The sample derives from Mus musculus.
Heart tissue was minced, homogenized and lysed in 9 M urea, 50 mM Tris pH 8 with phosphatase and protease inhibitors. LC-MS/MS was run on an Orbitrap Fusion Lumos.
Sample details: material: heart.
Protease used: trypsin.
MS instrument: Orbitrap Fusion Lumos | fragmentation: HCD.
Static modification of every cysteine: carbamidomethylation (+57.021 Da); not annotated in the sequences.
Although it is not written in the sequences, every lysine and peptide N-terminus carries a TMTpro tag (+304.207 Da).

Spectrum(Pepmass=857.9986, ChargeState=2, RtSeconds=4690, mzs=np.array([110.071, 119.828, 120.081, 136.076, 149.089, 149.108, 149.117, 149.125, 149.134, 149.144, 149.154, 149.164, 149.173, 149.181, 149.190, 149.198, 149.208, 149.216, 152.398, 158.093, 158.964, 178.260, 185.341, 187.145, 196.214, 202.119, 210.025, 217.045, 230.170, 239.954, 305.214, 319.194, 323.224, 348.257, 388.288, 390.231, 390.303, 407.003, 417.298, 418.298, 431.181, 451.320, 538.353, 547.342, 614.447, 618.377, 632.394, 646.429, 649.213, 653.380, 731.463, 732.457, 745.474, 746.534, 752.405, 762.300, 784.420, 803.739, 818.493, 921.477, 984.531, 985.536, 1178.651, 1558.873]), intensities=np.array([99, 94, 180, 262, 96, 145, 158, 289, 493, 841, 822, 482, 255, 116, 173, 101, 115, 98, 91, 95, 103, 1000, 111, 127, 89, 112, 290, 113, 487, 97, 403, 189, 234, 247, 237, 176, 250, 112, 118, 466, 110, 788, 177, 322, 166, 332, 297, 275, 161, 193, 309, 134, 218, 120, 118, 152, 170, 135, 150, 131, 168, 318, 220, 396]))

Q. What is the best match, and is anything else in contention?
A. LEAISIMDSK
Estimated confidence: confident, 99%

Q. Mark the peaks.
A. 451.320 (y1) | 538.353 (y2) | 653.380 (y3) | 784.420 (y4) | 984.531 (y6) | 418.298 (b1) | 547.342 (b2) | 618.377 (b3) | 731.463 (b4) | 818.493 (b5) | 390.303 (a1) | 305.214 (intact tag)